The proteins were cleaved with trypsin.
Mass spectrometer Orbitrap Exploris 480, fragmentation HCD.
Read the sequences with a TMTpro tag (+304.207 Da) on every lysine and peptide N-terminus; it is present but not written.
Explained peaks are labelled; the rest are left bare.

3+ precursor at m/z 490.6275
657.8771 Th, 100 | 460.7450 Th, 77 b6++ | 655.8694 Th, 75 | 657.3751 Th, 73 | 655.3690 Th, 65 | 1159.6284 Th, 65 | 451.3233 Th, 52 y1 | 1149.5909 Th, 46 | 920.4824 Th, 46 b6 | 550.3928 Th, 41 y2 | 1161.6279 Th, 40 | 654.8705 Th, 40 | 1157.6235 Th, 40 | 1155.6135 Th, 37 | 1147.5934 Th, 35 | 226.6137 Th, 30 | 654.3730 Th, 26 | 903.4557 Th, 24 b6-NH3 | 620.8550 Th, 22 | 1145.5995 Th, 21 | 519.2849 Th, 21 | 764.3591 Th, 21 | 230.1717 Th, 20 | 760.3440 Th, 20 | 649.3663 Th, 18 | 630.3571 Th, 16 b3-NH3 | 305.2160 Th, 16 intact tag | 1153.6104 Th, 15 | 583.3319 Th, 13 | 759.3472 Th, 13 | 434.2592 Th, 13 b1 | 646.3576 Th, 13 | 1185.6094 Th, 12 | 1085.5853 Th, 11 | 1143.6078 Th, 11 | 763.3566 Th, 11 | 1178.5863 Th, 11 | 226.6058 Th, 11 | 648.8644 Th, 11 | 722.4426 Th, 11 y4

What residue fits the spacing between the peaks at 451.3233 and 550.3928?
Delta = 99.0695; match: valine (V) (residue mass 99.0684).

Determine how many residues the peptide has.
8 residues long.

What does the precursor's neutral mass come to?
1468.861 Da. Working: subtract the proton mass 1.00728 from the m/z, then multiply by 3.

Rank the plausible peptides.
ERGTGDVK
Match confidence: 0.99

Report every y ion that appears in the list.
y1, y2 and y4.